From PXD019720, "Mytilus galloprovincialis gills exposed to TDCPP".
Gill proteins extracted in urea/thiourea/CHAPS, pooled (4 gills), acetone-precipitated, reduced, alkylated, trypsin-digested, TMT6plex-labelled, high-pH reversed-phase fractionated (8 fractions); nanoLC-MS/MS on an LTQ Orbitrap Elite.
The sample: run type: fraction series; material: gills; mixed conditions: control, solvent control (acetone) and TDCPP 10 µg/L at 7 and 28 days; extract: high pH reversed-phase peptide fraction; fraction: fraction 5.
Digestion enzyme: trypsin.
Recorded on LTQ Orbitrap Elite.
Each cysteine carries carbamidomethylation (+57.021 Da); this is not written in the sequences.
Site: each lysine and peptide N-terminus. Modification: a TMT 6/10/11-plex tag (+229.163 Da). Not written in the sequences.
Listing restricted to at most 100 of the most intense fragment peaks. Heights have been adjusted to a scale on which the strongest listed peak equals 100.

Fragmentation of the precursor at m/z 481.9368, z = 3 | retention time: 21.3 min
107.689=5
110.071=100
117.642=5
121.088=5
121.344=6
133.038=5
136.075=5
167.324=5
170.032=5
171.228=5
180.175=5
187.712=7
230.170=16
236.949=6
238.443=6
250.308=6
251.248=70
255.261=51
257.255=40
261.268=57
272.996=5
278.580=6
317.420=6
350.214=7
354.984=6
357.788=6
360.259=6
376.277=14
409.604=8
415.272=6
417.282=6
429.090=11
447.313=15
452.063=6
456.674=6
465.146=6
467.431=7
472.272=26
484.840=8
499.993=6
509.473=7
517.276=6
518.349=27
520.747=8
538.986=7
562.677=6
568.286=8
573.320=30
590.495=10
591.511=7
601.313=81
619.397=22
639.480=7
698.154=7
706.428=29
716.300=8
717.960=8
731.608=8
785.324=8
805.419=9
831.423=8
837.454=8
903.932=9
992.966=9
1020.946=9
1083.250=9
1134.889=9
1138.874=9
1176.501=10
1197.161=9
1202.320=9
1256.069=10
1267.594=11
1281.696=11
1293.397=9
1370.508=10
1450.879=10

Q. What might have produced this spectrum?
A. NAGEHSTAAK
Estimated confidence: confident, 99%
Lower-ranked matches: none

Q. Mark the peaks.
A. y1 (376.277), y2 (447.313), y3 (518.349), y4 (619.397), y5 (706.428), b3 (472.272), b4 (601.313), a4 (573.320), imm(H) (110.071), intact tag (230.170)

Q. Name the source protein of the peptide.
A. DED domain-containing protein (MGAL_10B076022, A0A8B6HHA3), residues 614 to 623.

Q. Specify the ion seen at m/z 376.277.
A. Identity of m/z 376.277: y1 - the last residue (K), charge 1+.

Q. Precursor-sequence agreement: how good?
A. Theoretical m/z = 481.9367, thus error = +0.2 ppm.

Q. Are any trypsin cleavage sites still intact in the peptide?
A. Zero missed sites.